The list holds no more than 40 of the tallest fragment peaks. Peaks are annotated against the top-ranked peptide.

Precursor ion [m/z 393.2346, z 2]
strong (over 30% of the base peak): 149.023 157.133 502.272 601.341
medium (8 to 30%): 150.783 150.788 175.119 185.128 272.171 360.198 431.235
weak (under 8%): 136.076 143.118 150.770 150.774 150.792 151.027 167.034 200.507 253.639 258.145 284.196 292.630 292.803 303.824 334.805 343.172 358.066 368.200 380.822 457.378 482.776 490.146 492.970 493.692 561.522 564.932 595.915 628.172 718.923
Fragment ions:
y1 175.119
y4 360.198
y5 431.235
y6 502.272
y7 601.341
b2 185.128
b3 284.196
y4-NH3 343.172
a2 157.133
Likeliest peptide: ALVAAGGAR
Posterior probability: 99%
PTMs: none | Formula: C33H60N12O10 | Theoretical neutral mass: 784.4555 Da | Precursor mass error: -1.1 ppm | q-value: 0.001 | Source protein: Uncharacterized protein (CHLRE_17g700250v5, A0A2K3CNV8) | Protein positions: 426-434 | Measured neutral mass: 784.455 Da | Residues the ladder does not order: A1-L2, G6-A8

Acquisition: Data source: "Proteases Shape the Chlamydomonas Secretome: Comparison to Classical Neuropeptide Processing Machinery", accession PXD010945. The material is from Chlamydomonas reinhardtii. Experimental condition: material: soluble secretome of mating gametes; extract: SDS-PAGE gel slice, tryptic digest. Protein digestion was performed with trypsin. Data were collected on Orbitrap Fusion.